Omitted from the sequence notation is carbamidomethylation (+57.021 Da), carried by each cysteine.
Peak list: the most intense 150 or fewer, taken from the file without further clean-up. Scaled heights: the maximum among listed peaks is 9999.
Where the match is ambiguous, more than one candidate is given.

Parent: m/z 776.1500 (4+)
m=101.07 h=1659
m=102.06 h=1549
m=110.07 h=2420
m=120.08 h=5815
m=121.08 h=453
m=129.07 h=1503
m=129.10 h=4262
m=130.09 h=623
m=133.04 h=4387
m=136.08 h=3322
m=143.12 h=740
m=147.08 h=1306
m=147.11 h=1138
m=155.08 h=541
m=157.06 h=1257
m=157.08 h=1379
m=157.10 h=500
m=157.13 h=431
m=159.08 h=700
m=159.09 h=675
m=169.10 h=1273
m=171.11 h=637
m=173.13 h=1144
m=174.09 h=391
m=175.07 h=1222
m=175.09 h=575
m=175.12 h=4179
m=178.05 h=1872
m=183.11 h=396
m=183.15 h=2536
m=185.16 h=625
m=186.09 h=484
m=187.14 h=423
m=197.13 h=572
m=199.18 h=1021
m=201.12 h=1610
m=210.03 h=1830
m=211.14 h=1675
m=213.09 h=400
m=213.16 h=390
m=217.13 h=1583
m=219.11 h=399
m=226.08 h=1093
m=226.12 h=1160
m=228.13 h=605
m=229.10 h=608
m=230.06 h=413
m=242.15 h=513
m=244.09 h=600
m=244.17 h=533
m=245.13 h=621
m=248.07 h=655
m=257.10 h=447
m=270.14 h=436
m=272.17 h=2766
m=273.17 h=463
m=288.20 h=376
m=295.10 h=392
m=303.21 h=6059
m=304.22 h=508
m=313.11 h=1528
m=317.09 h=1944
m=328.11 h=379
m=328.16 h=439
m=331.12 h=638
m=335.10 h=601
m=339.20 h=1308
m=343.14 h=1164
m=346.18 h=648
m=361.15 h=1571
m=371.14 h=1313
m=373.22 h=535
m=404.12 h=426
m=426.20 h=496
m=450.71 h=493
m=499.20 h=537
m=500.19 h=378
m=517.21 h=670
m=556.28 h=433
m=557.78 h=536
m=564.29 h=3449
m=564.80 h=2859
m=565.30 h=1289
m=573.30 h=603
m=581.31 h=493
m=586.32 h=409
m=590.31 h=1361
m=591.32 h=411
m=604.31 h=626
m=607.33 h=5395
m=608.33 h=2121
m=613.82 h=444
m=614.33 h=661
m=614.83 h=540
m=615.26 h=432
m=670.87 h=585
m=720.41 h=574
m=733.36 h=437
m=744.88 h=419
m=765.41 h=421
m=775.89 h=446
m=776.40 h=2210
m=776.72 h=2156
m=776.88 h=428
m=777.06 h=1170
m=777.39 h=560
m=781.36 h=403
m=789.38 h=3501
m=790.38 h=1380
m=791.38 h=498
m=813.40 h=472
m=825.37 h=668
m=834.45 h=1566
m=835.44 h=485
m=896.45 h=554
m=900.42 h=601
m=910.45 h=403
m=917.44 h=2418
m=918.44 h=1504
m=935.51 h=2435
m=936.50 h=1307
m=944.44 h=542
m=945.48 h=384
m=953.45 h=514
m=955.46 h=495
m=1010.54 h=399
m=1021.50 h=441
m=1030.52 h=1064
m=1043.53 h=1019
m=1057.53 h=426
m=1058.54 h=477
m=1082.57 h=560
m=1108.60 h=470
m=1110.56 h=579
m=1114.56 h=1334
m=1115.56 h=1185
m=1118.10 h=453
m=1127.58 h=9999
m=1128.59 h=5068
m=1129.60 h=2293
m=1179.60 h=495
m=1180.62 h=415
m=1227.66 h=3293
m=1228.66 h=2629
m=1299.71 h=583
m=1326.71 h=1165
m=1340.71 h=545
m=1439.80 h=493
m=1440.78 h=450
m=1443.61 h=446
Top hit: SSCSLIAFNSDRPGVLGIVPLQGQGEDKR selected as M+1
Posterior probability: 0.55
Runners-up: SSCSLIAFN(deam)SDRPGVLGIVPLQGQGEDKR - 0.30
Either deamidation, or the instrument picked a heavier isotope.
From protein: Coronin-7 (CORO7, P57737)
Position in protein: 40-68
Organism: Homo sapiens
Fragment matches, assuming the first: y1 175.12, y2 303.21, y5 604.31, y7 789.38, y8 917.44, y9 1030.52, y10 1127.58, y10^2 564.29, y11^2 613.82, y21^2 1118.10, b2 175.07, b3 335.10, y8-NH3 900.42, y8-NH3^2 450.71, y10-NH3 1110.56, b2-H2O 157.06, b3-H2O 317.09, b4-H2O 404.12, b5-H2O 517.21, a2 147.08, internal-PLQ 339.20, internal-CSL-H2O 343.14, internal-CSL 361.15, internal-PLQGQG 581.31, immonium Q 101.07, immonium E 102.06, immonium F 120.08, immonium C(cam) 133.04, immonium F+i 121.08, y2+i 304.22, y11^2+i 614.33, y11^2+2i 614.83, y7+i 790.38, y7+2i 791.38, y8+i 918.44, y10+i 1128.59, y10+2i 1129.60

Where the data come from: The biological source of the sample is Homo sapiens. Sample details: material: peripheral blood mononuclear cells; treatment: inflammatory stimulation plus dexamethasone; extract: cytoplasmic proteins. The protein sample was treated with trypsin for digestion. Ions fragmented via HCD.